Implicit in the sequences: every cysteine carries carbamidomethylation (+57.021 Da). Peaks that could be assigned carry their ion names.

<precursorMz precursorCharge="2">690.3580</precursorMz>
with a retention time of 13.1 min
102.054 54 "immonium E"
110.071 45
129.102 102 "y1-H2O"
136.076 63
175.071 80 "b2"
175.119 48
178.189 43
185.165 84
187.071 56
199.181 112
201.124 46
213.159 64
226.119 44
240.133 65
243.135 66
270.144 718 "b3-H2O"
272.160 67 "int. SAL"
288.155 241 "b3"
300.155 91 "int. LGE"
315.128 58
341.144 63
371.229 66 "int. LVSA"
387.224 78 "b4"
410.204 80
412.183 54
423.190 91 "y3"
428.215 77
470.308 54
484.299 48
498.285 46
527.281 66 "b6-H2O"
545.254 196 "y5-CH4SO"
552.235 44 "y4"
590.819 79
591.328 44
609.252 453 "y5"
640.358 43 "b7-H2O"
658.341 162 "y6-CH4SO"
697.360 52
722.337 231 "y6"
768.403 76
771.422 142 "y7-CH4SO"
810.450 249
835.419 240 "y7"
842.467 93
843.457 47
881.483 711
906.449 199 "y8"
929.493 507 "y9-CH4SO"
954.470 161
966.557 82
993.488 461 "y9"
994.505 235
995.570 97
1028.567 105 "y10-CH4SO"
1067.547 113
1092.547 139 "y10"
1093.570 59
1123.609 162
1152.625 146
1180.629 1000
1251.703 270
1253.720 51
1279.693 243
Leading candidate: SSLVSALLGEM[Oxidation]EK, high
Mods: oxidation on M11 | Calculated mass: 1378.7014 Da | Mass error: +0.0 ppm | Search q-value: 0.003 | Precursor neutral mass: 1378.701 Da

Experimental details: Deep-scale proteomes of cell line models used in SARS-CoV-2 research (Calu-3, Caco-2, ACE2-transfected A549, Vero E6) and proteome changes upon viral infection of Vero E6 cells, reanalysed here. The proteins had been digested by trypsin. Acquired on Orbitrap Fusion Lumos.